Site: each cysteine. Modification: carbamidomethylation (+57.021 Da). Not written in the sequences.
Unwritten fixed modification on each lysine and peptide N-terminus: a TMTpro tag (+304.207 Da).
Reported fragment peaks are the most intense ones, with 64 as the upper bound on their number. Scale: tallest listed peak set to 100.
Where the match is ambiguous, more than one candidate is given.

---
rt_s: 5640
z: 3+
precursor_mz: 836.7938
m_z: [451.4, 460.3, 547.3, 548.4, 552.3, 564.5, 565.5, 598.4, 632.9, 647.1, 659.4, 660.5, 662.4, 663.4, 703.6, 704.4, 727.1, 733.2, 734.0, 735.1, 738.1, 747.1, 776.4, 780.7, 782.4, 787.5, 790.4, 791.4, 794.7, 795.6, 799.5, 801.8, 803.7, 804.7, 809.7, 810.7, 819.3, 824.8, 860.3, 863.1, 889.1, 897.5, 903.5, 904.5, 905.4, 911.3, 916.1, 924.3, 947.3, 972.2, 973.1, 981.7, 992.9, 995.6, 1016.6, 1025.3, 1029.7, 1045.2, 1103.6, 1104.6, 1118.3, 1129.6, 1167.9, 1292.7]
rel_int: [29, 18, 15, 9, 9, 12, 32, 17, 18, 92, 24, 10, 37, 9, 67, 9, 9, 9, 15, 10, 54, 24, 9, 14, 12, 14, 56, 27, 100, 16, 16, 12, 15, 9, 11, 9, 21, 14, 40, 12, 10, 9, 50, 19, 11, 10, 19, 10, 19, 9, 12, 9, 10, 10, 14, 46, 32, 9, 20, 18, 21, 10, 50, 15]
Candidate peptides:
- QLIGIQDGYLSLLQDSGEVR 99%
Modifications: only the fixed ones; Elemental formula: C104[13C]7H183N27[15N]2O36; Calculated monoisotopic mass: 2507.3556 Da; Precursor error: +1.6 ppm; Explained intensity: 65%; Bond coverage: 13 of 19; Observed mass: 2507.360 Da
Peak identities: y4 (460.3), y5 (547.3), y6 (662.4), y7 (790.4), y8 (903.5), y9 (1016.6), y10 (1103.6), y10^2 (552.3), y14^2 (776.4), b3 (659.4), b8 (1129.6), b8^2 (565.5), b9 (1292.7), b9^2 (647.1), b10^2 (703.6), b11^2 (747.1), b12^2 (803.7), b13^2 (860.3), b14^2 (924.3), b15^2 (981.7), b16^2 (1025.3), b18^2 (1118.3), b19^2 (1167.9), b11-H2O^2 (738.1), b12-H2O^2 (794.7), b3 M+1 (660.5), y6 M+1 (663.4), y7 M+1 (791.4), y8 M+1 (904.5)

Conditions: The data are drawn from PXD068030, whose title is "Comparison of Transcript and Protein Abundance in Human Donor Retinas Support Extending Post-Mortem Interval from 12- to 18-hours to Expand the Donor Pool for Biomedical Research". Sample species: Homo sapiens. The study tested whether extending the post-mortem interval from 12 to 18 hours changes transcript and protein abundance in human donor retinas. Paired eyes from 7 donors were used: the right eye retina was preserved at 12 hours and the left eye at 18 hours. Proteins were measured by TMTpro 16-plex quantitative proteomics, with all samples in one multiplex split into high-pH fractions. Sample conditions: material: retina (macular punch inferior to fovea); mixed in multiplex: post-mortem interval 12 h and 18 h, 7 donors; fraction: high pH fraction 29% acetonitrile. The digest was prepared with trypsin. The spectra come from Orbitrap Eclipse, and fragmentation was by CID. Expect fragment mass errors of up to 0.5 m/z.